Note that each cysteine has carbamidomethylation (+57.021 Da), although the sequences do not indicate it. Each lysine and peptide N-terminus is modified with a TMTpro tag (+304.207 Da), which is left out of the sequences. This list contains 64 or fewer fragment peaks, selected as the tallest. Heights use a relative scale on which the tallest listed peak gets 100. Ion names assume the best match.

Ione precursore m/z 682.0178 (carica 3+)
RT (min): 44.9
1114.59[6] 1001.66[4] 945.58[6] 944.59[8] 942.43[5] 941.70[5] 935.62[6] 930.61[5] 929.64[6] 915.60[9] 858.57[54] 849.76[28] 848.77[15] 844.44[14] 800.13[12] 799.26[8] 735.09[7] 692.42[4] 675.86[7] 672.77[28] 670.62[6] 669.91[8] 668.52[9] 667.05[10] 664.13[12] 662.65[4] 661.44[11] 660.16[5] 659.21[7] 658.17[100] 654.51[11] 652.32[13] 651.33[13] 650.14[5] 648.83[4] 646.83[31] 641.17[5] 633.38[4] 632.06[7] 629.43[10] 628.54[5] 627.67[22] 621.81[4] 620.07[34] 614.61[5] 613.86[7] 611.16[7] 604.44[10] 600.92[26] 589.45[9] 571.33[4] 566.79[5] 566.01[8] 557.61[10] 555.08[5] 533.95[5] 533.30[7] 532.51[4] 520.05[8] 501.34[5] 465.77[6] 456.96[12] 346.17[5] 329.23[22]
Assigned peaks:
329.23,y3
571.33,y5
844.44,y8
915.60,y9
1114.59,y11
692.42,y14^2
604.44,b3
661.44,b4
1001.66,b8
600.92,b10^2
629.43,b11^2
672.77,b12^2
858.57,b15^2
935.62,b17^2
664.13,b12-18^2
849.76,b15-18^2
ID: DALGPTAAQAGSENQPGR (0.90)
Elemental formula: C78[13C]7H139N25[15N]2O31
Monoisotopic mass: 2043.0306 Da
Cleavages seen: 11 of 17
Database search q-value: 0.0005
Precursor neutral mass: 2043.032 Da
Order not shown by the fragments: D1-L3, P5-A7, N14-Q15, P16-G17

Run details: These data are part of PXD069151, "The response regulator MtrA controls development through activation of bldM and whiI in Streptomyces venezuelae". organism=Streptomyces venezuelae. The sample: strain: NRRL B-65442; material: mycelium from agar colonies; time: 5 days; mixed channels: wild type and mtrA deletion, each on MYM agar and R2YE agar; genome: NZ_CP018074.1. The protease used was trypsin. Run on Orbitrap Eclipse, fragmented with CID. MS2 resolution: low (0.5 m/z tolerance).